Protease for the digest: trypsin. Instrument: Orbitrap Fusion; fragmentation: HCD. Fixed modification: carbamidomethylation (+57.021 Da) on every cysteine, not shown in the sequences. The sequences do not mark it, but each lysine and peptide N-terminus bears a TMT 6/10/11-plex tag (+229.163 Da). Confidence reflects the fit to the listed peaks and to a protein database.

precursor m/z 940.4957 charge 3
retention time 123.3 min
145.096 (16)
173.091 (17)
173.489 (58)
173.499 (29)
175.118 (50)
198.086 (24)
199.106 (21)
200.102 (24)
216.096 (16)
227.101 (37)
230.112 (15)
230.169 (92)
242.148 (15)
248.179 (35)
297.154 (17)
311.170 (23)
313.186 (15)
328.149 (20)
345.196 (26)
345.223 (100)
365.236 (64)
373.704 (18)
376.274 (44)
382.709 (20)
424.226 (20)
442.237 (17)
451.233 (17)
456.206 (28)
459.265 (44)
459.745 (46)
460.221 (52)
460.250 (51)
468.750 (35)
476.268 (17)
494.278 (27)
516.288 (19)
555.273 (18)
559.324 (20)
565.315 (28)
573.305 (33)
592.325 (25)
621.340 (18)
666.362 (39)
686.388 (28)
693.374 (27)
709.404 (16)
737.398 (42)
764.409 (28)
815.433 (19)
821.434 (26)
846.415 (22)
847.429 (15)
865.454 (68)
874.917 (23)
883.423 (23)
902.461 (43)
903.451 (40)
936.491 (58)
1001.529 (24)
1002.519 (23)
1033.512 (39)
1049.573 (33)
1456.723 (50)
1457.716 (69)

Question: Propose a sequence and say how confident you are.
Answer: TATYAQALQSVPETQVSQLDNGLR
Probability correct: 0.99
Also possible: none found

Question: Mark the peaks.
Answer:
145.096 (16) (unassigned)
173.091 (17) (unassigned)
173.489 (58) (unassigned)
173.499 (29) (unassigned)
175.118 (50) (y1)
198.086 (24) (unassigned)
199.106 (21) (unassigned)
200.102 (24) (unassigned)
216.096 (16) (unassigned)
227.101 (37) (unassigned)
230.112 (15) (unassigned)
230.169 (92) (whole tag)
242.148 (15) (unassigned)
248.179 (35) (unassigned)
297.154 (17) (unassigned)
311.170 (23) (unassigned)
313.186 (15) (int QAL)
328.149 (20) (int PET)
345.196 (26) (unassigned)
345.223 (100) (y3)
365.236 (64) (unassigned)
373.704 (18) (unassigned)
376.274 (44) (unassigned)
382.709 (20) (unassigned)
424.226 (20) (unassigned)
442.237 (17) (y4-NH3)
451.233 (17) (unassigned)
456.206 (28) (int PETQ)
459.265 (44) (y4)
459.745 (46) (unassigned)
460.221 (52) (unassigned)
460.250 (51) (unassigned)
468.750 (35) (unassigned)
476.268 (17) (unassigned)
494.278 (27) (unassigned)
516.288 (19) (unassigned)
555.273 (18) (int PETQV)
559.324 (20) (unassigned)
565.315 (28) (unassigned)
573.305 (33) (unassigned)
592.325 (25) (unassigned)
621.340 (18) (unassigned)
666.362 (39) (b4)
686.388 (28) (unassigned)
693.374 (27) (unassigned)
709.404 (16) (a5)
737.398 (42) (b5)
764.409 (28) (unassigned)
815.433 (19) (y7)
821.434 (26) (unassigned)
846.415 (22) (unassigned)
847.429 (15) (unassigned)
865.454 (68) (b6)
874.917 (23) (unassigned)
883.423 (23) (unassigned)
902.461 (43) (y8)
903.451 (40) (unassigned)
936.491 (58) (b7)
1001.529 (24) (y9)
1002.519 (23) (unassigned)
1033.512 (39) (y19-NH3^2+)
1049.573 (33) (b8)
1456.723 (50) (y13)
1457.716 (69) (y13 iso1)